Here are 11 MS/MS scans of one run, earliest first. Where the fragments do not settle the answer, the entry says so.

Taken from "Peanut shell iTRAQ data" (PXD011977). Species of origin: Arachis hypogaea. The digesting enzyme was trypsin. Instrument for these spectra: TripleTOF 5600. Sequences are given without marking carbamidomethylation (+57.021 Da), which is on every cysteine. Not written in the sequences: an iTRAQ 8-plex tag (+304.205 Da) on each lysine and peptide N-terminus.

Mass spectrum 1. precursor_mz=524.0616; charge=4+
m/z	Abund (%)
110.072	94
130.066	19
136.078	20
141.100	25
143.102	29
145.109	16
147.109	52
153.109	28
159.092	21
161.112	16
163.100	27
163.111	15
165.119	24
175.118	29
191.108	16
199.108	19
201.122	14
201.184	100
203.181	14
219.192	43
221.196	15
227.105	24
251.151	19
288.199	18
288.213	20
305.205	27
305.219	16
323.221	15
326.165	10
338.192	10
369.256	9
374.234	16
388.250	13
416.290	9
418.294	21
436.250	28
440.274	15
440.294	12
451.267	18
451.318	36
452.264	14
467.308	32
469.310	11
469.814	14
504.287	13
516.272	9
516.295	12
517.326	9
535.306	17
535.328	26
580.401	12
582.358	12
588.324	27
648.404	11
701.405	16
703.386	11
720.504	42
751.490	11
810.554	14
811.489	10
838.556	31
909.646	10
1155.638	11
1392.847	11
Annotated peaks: {"y1+": 175.118, "y3+": 451.267, "y4+": 588.324, "y5+": 701.405, "y9+": 1155.638, "b2+": 838.556, "b3++": 469.310, "b5++": 582.358, "a2+": 810.554, "a3+": 909.646, "Imm-H": 110.072, "Imm-Y": 136.078, "b3++ isotope": 469.814}
Proposed peptide: TKVPEVEIHLYR as its M+1 isotope
Reliability: 0.70
Also possible: none close

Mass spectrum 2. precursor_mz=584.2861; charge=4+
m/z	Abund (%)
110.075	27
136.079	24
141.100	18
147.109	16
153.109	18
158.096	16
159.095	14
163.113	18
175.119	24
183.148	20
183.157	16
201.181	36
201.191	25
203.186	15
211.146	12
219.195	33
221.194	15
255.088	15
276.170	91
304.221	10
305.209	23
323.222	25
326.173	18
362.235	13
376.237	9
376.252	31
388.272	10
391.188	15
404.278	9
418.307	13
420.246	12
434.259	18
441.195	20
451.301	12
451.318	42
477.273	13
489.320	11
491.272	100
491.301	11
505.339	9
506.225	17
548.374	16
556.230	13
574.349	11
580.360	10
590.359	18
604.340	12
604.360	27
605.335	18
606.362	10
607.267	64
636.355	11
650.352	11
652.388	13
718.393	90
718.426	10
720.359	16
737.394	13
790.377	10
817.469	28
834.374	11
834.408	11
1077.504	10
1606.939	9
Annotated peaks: {"y1+": 175.119, "y2+": 276.170, "y3+": 391.188, "y4+": 506.225, "y5+": 607.267, "y6+": 720.359, "y7+": 834.408, "b1+": 376.252, "b2+": 491.272, "b3+": 604.360, "b4+": 718.393, "b5+": 817.469, "internal PLD": 326.173, "internal PLDD": 441.195}
Proposed peptide: ADLNVPLDDNQNITDDTR as its M+1 isotope
Reliability: 0.80
Also possible: ADLNVPLDDN[+0.9840]QNITDDTR (confidence 0.10)

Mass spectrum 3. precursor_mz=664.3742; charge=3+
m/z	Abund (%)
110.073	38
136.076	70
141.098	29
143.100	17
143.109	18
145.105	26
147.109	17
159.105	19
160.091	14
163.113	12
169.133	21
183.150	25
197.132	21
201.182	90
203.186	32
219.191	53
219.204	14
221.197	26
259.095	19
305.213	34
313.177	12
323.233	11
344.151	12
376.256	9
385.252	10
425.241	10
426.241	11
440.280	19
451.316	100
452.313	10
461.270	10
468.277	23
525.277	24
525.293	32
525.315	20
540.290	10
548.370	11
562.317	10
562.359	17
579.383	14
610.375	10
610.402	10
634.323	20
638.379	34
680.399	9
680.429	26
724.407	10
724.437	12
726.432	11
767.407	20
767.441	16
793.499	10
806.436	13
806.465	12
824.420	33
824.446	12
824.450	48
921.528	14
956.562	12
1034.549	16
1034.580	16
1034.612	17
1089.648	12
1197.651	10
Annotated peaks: {"y1+": 451.316, "y2+": 579.383, "y3+": 680.429, "y4+": 793.499, "y5+": 956.562, "b1+": 468.277, "b2+": 525.293, "b3+": 638.379, "b5+": 824.446, "b7+": 1034.580, "b8+": 1197.651, "y2-NH3+": 562.359, "y10-H2O++": 724.437, "b5-H2O+": 806.436, "a1+": 440.280, "a3+": 610.375, "Imm-Y": 136.076, "whole tag": 305.213}
Proposed peptide: YGIEGPIYLTQK as its M+1 isotope
Reliability: 0.99
Also possible: none close

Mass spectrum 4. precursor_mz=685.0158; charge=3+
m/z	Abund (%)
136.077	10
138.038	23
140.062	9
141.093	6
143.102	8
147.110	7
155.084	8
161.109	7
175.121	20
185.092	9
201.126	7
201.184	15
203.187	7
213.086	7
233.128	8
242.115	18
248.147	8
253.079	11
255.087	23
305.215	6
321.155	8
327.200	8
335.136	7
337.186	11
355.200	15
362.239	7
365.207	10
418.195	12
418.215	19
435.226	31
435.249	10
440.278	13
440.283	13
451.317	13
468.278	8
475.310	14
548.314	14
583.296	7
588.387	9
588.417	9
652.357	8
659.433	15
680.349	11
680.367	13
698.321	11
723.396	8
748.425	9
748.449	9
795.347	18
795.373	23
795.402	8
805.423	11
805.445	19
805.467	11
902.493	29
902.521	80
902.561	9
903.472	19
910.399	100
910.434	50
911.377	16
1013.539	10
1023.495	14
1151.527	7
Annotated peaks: {"y1+": 175.121, "y3+": 435.226, "y4+": 548.314, "y6+": 748.425, "y7+": 805.467, "y8+": 902.521, "b3+": 680.349, "b4+": 795.373, "b5+": 910.399, "b6+": 1023.495, "b7+": 1151.527, "y2-NH3+": 321.155, "y3-NH3+": 418.215, "y9-NH3+": 1013.539, "a3+": 652.357, "internal PGSII": 468.278, "Imm-Y": 136.077}
Proposed peptide: Q[-17.0265]TYDDIQPGSIIPYR
Reliability: 0.70
Also possible: none close

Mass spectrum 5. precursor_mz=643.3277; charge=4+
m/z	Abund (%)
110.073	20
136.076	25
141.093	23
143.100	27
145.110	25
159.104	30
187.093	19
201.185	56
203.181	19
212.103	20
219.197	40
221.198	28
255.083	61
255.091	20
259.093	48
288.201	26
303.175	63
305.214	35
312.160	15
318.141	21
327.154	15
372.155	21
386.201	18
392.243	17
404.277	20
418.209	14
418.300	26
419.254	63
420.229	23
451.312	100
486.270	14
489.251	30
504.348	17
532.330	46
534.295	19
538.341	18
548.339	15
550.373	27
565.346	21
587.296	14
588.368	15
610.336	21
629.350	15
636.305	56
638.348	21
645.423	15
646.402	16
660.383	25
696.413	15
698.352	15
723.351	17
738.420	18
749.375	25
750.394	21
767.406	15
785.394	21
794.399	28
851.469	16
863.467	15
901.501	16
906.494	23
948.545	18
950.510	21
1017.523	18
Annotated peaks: {"y2+": 303.175, "y3+": 418.209, "y4+": 489.251, "y5+": 636.305, "b1+": 419.254, "b2+": 532.330, "b7+": 1017.523, "a2+": 504.348, "whole tag": 305.214}
Proposed peptide: NLQN[+0.9840]GQGLFTSDQILFADQR
Reliability: 0.55
Also possible: none close

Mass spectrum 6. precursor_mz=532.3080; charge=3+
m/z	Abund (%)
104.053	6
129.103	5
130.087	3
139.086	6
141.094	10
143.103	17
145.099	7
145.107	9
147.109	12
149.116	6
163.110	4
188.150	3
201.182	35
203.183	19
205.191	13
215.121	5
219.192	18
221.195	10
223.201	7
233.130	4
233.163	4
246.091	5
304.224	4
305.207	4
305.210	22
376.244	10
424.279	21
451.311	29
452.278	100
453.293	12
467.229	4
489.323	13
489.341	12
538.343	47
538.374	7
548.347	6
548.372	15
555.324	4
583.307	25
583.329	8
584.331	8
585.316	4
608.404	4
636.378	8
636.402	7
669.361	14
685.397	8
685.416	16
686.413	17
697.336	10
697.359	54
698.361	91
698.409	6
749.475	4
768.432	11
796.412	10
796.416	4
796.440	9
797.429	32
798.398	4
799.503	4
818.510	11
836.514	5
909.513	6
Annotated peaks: {"y1+": 451.311, "y2+": 538.343, "y3+": 685.416, "b1+": 452.278, "b2+": 583.329, "b3+": 697.359, "b4+": 796.440, "b5+": 909.513, "a1+": 424.279, "a2+": 555.324, "a3+": 669.361, "a4+": 768.432, "Imm-M": 104.053, "whole tag": 305.210, "b2+ isotope": 584.331, "y3+ isotope": 686.413, "b3+ isotope": 698.361}
Proposed peptide: FMNVIFSK as its M+1 isotope
Reliability: 0.99
Also possible: none close

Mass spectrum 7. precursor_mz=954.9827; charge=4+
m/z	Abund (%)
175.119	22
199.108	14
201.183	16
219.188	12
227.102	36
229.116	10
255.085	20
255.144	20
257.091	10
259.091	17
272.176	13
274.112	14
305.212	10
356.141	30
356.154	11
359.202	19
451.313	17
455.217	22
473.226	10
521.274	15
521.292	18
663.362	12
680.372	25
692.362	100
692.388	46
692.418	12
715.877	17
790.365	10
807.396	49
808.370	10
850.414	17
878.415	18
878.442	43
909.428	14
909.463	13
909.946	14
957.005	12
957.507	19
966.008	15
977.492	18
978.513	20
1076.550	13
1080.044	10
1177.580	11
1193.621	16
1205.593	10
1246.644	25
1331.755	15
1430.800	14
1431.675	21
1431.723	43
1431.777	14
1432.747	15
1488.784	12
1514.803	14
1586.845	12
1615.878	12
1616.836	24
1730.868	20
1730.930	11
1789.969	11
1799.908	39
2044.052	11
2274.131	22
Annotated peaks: {"y1+": 175.119, "y2+": 272.176, "y6+": 692.362, "y7+": 807.396, "y8+": 878.442, "y9+": 977.492, "y10+": 1076.550, "y11+": 1205.593, "y13+": 1431.723, "b2+": 521.292, "b9+": 1246.644, "b10++": 680.372, "b11+": 1430.800, "b13+": 1616.836, "b14+": 1730.868, "b15++": 909.463, "b16++": 966.008, "b17+": 2044.052, "b18++": 1080.044, "b20++": 1193.621, "y2-NH3+": 255.144, "y7-NH3+": 790.365, "y16-H2O++": 878.415, "b15-H2O+": 1799.908, "b16-H2O++": 957.005, "b16-NH3++": 957.507, "internal PE-CO": 199.108, "internal PE": 227.102, "internal ID": 229.116, "internal EE": 259.091, "internal PEE": 356.141, "whole tag": 305.212}
Proposed peptide: TDSRPSIANLAGENSIIDNLPEEVVAN[+0.9840]SYGLPR
Reliability: 0.90
Also possible: none close

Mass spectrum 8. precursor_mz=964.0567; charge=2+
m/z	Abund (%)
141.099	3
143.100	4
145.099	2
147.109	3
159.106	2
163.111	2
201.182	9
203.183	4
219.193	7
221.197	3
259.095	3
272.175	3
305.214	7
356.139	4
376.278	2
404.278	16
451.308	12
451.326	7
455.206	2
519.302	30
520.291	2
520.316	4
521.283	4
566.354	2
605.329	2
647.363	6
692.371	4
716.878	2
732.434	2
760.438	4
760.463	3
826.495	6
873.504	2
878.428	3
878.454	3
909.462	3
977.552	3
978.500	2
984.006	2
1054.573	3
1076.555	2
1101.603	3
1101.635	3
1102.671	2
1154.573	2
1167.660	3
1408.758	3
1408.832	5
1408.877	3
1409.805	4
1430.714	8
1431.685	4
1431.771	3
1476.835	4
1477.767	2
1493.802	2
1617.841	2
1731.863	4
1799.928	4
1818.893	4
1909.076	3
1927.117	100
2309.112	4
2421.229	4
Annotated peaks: {"y1+": 451.326, "y2+": 566.354, "y4+": 826.495, "y9+": 1408.832, "b1+": 404.278, "b2+": 519.302, "b3+": 647.363, "b4+": 760.438, "b7+": 1101.635, "b10+": 1476.835, "parent+": 1927.117, "whole tag": 305.214}
Proposed peptide: VN[+0.9840]QLIIDFLDK
Reliability: 0.99
Also possible: none close

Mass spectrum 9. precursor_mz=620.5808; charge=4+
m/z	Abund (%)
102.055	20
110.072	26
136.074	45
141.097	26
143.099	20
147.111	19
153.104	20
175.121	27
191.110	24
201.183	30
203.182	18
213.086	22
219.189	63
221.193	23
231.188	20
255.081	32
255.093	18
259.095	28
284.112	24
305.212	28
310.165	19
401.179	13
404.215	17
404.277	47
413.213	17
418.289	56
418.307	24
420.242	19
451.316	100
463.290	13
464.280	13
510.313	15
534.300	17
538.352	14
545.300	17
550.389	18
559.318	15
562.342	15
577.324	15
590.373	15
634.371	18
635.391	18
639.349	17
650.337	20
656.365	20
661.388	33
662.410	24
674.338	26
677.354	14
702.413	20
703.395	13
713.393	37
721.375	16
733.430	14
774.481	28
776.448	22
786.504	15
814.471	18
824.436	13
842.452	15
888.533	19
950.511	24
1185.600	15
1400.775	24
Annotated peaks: {"y1+": 175.121, "y5+": 559.318, "y6+": 656.365, "y7+": 713.393, "b1+": 418.289, "b3+": 661.388, "b4+": 774.481, "y6-NH3+": 639.349, "y8-NH3+": 824.436, "Imm-Y": 136.074, "whole tag": 305.212}
Proposed peptide: IWGILGDQYSSIQGPPSSIR as its M+1 isotope
Reliability: 0.85
Also possible: none close

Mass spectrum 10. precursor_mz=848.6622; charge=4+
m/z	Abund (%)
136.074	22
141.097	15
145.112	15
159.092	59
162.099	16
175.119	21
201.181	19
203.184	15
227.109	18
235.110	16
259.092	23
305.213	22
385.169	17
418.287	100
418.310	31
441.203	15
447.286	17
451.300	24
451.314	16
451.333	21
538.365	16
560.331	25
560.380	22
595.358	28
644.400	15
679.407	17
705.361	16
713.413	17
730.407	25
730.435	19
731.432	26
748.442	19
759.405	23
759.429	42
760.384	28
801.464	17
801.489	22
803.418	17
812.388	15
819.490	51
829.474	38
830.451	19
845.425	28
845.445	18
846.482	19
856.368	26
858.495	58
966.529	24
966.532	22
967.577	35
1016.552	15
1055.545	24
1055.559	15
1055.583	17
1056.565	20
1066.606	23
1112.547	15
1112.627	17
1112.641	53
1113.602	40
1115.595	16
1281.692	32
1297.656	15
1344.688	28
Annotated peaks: {"y1+": 451.314, "y5+": 829.474, "y7+": 1055.559, "y9+": 1297.656, "b3+": 644.400, "b4+": 759.429, "b5+": 858.495, "b10+": 1344.688, "a4+": 731.432, "Imm-Y": 136.074, "Imm-W": 159.092, "whole tag": 305.213, "y7+ isotope": 1056.565}
Proposed peptide: LPEDVWGGDAYAWDTLQNPESFGSK as its M+1 isotope
Reliability: 0.60
Also possible: LPEDVWGGDAYAWDTLQN[+0.9840]PESFGSK (confidence 0.20); LPEDVWGGDAYAWDTLQ[+0.9840]NPESFGSK (confidence 0.05)

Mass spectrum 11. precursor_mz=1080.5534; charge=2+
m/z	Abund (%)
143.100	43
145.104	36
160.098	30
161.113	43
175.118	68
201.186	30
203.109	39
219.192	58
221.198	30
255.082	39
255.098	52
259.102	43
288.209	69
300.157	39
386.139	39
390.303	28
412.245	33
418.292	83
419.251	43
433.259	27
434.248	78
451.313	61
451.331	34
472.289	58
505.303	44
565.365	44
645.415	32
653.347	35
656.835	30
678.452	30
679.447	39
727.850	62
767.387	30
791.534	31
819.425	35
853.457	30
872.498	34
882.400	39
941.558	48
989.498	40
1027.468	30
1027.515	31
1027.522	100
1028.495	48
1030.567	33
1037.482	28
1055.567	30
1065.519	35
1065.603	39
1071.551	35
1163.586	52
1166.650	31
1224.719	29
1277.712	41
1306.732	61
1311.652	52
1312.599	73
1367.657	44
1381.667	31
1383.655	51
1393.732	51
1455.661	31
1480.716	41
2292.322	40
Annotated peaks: {"y1+": 175.118, "y4+": 472.289, "y11+": 1277.712, "b1+": 434.248, "b4+": 767.387, "b5+": 882.400, "b6-H2O+": 1027.468, "parent-NH3++": 1071.551}
Proposed peptide: EAFDDYIESTVLPSLR as its M+1 isotope
Reliability: 0.75
Also possible: none close